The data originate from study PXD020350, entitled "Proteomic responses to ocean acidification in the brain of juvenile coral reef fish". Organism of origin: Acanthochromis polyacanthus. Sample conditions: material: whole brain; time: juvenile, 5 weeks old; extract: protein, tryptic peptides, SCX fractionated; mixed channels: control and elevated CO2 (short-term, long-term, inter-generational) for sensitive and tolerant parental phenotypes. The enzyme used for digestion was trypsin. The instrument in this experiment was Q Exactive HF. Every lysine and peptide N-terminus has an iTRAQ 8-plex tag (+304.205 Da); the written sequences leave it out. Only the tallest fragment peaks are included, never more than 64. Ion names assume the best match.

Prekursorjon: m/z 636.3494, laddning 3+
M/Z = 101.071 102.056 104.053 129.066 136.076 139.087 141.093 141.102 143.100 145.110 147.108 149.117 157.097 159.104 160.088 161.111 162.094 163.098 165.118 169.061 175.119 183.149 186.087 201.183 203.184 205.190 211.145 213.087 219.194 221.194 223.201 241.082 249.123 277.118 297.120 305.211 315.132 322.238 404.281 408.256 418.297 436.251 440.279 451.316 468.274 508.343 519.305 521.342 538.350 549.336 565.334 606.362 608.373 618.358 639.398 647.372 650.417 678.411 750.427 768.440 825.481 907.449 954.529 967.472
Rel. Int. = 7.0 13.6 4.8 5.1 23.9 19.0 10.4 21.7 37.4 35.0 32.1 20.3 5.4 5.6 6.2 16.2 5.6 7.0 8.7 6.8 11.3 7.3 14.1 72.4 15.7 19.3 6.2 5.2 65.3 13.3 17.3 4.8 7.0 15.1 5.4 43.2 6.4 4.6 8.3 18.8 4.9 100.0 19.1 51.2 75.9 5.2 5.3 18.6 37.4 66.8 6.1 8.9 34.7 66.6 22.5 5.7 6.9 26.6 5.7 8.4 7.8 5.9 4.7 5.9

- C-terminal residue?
  Lysine, K.

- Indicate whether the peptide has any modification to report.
  No modifications to list.

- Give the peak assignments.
  imm. Q: 101.07
imm. E: 102.06
imm. Y: 136.08
internal-EGQ-18: 297.12
whole tag: 305.21
internal-EGQ: 315.13
a1: 440.28
y1: 451.32
b1: 468.27
y2: 538.35
b2: 565.33
y3: 639.40
a3: 650.42
b3: 678.41
y4-18: 750.43
y4: 768.44
b4: 825.48
b5: 954.53

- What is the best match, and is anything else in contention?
  YPIFEGQETSK (confidence 0.99)

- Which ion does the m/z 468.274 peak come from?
  The ion observed at m/z 468.274 is b1. It represents the first residue (Y), charge 1+.

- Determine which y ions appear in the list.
  y1, y2, y3 and y4.